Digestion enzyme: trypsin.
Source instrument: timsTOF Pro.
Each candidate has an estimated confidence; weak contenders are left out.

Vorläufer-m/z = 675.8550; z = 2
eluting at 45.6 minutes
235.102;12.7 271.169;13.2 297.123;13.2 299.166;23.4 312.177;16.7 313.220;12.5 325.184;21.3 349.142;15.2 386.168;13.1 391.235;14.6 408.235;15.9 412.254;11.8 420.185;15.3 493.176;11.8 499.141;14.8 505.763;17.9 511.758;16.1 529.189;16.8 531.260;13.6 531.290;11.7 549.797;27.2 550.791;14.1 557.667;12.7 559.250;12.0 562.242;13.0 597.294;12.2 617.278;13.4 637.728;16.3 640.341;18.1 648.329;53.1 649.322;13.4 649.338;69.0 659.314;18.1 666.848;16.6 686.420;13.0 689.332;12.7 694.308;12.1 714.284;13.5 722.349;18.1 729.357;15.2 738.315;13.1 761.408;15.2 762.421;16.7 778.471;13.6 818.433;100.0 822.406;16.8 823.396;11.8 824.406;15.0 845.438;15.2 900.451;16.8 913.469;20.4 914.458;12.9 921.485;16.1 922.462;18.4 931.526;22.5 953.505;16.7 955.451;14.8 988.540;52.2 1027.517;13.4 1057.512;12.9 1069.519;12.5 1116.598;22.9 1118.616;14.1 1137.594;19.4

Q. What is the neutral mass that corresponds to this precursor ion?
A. It is 1349.695 Da, since (m/z − 1.00728) × 2 gives that value.

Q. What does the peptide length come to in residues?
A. 13 residues in total.

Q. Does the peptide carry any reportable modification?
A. Modifications to report: none.

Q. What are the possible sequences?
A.
  AYQGLGIGAEMLK: 0.99

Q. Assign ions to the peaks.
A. 235.102 = b2, 299.166 = internal QGL, 391.235 = y3, 420.185 = b4, 549.797 = y11-18^2, 640.341 = y12^2, 648.329 = y6, 666.848 = parent-18^2, 761.408 = y7, 818.433 = y8, 931.526 = y9, 988.540 = y10, 1116.598 = y11

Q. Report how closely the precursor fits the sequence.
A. The theoretical m/z is 675.8579, which gives an error of -4.3 ppm.

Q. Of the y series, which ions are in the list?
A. y3, y6, y7, y8, y9, y10, y11 and y12.